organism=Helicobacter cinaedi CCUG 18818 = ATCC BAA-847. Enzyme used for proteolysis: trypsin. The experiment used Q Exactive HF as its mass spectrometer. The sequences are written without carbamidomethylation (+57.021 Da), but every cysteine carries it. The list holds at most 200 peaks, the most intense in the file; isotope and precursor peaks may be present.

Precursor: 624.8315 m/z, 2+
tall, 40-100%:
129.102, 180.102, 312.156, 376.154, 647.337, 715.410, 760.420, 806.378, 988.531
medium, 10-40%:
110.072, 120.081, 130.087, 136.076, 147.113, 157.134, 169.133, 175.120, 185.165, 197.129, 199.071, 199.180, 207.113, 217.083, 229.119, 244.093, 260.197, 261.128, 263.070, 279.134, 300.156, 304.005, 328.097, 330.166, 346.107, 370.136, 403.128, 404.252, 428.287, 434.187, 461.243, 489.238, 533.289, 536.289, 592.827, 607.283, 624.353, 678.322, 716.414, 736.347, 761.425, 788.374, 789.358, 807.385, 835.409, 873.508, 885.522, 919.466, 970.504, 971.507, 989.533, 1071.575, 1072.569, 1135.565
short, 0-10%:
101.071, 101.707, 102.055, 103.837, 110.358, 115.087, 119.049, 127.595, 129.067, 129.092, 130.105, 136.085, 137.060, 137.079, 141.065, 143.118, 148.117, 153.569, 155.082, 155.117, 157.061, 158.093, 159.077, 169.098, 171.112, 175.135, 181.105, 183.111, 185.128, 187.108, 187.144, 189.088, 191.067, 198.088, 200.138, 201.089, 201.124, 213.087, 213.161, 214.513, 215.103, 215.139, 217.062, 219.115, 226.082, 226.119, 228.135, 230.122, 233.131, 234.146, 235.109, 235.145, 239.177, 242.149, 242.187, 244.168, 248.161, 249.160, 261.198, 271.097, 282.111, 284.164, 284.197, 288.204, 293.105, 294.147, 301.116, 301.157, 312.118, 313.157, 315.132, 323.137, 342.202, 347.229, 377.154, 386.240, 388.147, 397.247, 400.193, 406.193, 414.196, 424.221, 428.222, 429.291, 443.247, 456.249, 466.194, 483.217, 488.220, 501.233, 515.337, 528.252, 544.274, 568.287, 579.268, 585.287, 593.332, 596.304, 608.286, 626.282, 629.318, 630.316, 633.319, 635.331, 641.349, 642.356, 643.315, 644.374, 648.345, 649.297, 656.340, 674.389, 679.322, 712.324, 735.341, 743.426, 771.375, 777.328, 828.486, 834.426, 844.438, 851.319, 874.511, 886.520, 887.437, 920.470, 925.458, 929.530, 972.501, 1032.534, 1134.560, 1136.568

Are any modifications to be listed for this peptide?
Yes. To be listed: oxidation on M2.

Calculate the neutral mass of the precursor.
Applying (m/z − 1.00728) × 2 yields 1247.648 Da.

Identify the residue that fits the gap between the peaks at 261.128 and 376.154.
The interval measures 115.026 and matches aspartate (D), residue mass 115.027.

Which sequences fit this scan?
IM(+15.99)DLINEGSIK
Estimated probability: 0.99

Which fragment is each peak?
y1 = 147.113; y2 = 260.197; y3 = 347.229; y4 = 404.252; y5 = 533.289; y6 = 647.337; y7 = 760.420; y8 = 873.508; y9 = 988.531; y10 = 1135.565; y10++ = 568.287; b2 = 261.128; b3 = 376.154; b4 = 489.238; y1-H2O = 129.102; y1-NH3 = 130.087; y2-H2O = 242.187; y4-H2O = 386.240; y10-CH4SO = 1071.575; y10-CH4SO++ = 536.289; b2-CH4SO = 197.129; b3-CH4SO = 312.156; b9-CH4SO = 925.458; a2 = 233.131; a4 = 461.243; precursor-CH4SO++ = 592.827; internal NEG = 301.116; internal DLI = 342.202; internal NEGS = 388.147; internal INEG = 414.196; E immonium = 102.055; y1-H2O iso1 = 130.105; y1 iso1 = 148.117; y2 iso1 = 261.198; b3-CH4SO iso1 = 313.157; b3 iso1 = 377.154; precursor-CH4SO++ iso1 = 593.332; y6 iso1 = 648.345; y7 iso1 = 761.425; y8 iso1 = 874.511; y9 iso1 = 989.533; y10 iso1 = 1136.568

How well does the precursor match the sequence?
The deviation from the calculated m/z of 624.8288 is +4.2 ppm.